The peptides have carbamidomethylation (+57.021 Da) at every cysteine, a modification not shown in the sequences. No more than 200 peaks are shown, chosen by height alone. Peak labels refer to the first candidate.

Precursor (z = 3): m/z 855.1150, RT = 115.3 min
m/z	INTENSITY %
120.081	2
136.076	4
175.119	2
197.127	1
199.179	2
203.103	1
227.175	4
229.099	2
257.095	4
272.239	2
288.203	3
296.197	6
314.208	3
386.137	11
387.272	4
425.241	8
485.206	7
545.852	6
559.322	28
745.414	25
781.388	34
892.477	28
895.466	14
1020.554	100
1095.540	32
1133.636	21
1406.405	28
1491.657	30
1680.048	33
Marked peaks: y_1 at 175.119 | y_2 at 288.203 | y_3 at 387.272 | y_5 at 559.322 | y_7 at 745.414 | y_8 at 892.477 | y_10 at 1020.554 | y_11 at 1133.636 | b_2 at 227.175 | b_3 at 314.208 | b_3-H2O at 296.197 | a_2 at 199.179 | int. VP at 197.127 | int. PVLD at 425.241 | imm. F at 120.081 | imm. Y at 136.076
Possible sequences:
#1 ILSVPVLDDEGEYLGAFSVGDVLR - fairly confident, 90%
Mods: none
Formula: C116H183N27O38
Theoretical neutral mass: 2562.3217 Da
Bonds covered: 10 of 23
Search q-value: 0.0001
Neutral mass: 2562.323 Da
Order taken from the database: V4-Y13, G15-A16, S18-V19, G20-D21

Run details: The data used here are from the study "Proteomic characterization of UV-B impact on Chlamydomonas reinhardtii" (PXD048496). Organism: Chlamydomonas reinhardtii. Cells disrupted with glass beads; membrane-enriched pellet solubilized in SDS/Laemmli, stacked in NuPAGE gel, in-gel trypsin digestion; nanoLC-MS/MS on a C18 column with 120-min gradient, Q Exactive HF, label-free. Sample conditions: material: cells, membrane-enriched pellet; treatment: UV-B; time: 16 h; medium: High Salt Medium. Proteins were digested with trypsin. The spectra were recorded on Q Exactive HF.